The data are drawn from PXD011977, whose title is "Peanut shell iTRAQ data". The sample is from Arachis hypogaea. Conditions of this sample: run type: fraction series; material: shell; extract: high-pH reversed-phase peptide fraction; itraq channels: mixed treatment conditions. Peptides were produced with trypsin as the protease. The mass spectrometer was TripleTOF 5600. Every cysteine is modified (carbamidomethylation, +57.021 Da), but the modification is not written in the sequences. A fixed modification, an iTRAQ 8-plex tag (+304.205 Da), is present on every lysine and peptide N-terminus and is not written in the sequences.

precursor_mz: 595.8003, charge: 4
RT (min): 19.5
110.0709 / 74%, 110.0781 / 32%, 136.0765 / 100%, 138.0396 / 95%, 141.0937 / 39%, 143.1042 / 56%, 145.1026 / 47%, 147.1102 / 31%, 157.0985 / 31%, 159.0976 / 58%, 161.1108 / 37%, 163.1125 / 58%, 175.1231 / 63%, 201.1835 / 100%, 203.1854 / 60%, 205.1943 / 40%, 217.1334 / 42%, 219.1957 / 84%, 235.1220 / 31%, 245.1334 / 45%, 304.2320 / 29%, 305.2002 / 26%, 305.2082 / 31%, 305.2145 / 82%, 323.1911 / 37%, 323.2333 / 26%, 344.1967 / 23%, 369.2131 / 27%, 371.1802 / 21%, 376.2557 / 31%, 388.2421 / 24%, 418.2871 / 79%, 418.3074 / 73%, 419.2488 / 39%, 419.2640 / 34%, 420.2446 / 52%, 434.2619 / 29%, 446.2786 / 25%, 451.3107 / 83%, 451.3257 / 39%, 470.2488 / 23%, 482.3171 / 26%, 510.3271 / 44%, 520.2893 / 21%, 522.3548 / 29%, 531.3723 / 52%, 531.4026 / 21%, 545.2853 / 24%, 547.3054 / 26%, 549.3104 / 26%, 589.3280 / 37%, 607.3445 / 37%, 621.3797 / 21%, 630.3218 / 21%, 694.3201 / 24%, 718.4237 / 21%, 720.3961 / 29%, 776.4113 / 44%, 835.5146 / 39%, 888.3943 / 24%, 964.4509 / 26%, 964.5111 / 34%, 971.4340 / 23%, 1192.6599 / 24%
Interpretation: NQTQIPFVIM[+15.9949]TSDDTHGR
Reliability: good, 90%
Elemental formula: C94[13C]7H162N29[15N]O34S; Intensity explained: 10%; Stretches of unproven order: T3-Q4, I5-M10, T11-D14, T15-R18
Fragment annotation:
110.0709 imm H
776.4113 b4
419.2488 b1
305.2082 cleaved tag
547.3054 b2
888.3943 y8
470.2488 y4